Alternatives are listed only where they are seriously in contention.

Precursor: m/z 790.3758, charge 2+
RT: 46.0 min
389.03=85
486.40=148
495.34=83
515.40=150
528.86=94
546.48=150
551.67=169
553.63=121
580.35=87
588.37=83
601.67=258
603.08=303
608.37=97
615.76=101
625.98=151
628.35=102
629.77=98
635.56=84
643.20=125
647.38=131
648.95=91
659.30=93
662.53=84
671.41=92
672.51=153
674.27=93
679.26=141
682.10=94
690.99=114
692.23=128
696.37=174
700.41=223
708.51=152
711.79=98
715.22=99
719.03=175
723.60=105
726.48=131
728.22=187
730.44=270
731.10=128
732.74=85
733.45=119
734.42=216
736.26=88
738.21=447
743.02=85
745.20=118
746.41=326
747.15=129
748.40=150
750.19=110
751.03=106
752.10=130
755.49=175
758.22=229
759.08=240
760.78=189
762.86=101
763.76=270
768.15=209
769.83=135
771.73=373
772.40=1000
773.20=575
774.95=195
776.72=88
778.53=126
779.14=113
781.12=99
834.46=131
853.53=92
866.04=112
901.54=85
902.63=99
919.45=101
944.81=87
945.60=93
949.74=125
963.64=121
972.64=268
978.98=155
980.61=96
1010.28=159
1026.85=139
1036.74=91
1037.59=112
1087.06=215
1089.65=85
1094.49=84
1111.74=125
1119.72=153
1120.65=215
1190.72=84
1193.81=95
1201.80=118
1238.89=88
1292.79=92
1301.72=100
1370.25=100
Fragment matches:
mz,ion
486.40,y4
672.51,y6
901.54,y8
972.64,y9
1119.72,y10
608.37,b5
679.26,b6
1094.49,b10
Putative peptide: ITDMM(+15.99)ADNADVVIR
Match probability: 0.80
Competing matches: ITDM(+15.99)MADNADVVIR 0.10
The site of the modification is ambiguous.
Taxon: Butyrivibrio fibrisolvens; Observed mass: 1578.737 Da

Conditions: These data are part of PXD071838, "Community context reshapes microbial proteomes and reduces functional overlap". The proteins had been digested by trypsin. Note that fragmentation was by CID. Fragments were measured at unit resolution, so match them within 0.5 m/z.